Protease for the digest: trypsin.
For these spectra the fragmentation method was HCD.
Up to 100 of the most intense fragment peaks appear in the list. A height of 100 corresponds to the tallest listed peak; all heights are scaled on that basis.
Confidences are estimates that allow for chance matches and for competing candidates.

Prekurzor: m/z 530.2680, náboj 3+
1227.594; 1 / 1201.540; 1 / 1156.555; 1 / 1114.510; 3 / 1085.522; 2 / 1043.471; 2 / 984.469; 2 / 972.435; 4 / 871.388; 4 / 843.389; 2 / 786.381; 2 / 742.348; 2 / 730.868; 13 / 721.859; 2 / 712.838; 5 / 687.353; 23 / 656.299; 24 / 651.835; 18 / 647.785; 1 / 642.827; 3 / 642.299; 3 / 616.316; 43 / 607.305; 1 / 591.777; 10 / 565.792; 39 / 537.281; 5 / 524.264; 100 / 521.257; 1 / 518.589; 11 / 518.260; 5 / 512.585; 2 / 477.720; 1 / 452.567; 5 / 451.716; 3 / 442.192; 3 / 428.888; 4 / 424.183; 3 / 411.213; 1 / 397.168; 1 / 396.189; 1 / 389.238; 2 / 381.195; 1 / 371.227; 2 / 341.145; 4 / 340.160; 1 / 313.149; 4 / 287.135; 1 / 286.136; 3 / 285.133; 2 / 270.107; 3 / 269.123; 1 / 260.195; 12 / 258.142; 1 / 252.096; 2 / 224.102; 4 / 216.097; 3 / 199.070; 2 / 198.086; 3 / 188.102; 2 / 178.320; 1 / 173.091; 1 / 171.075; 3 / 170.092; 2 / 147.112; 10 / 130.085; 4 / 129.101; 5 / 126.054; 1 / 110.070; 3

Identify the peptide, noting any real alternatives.
QSAATGGGRGELDEIK
Confidence: very high, 99%

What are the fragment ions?
129.101 y(1)-H2O, 130.085 y(1)-NH3, 147.112 y(1), 173.091 internal AT, 188.102 a(2), 198.086 b(2)-H2O, 199.070 b(2)-NH3, 216.097 b(2), 260.195 y(2), 269.123 b(3)-H2O, 270.107 b(3)-NH3, 287.135 b(3), 340.160 b(4)-H2O, 341.145 b(4)-NH3, 371.227 y(3)-H2O, 389.238 y(3), 442.192 b(5)-NH3, 477.720 b(11)-H2O 2+, 524.264 precursor-H2O 3+, 537.281 y(10) 2+, 565.792 y(11) 2+, 591.777 b(13)-H2O 2+, 607.305 y(12)-H2O 2+, 616.316 y(12) 2+, 642.827 y(13)-H2O 2+, 651.835 y(13) 2+, 656.299 b(14)-H2O 2+, 687.353 y(14) 2+, 712.838 b(15)-H2O 2+, 730.868 y(15) 2+, 786.381 b(9), 1085.522 b(12)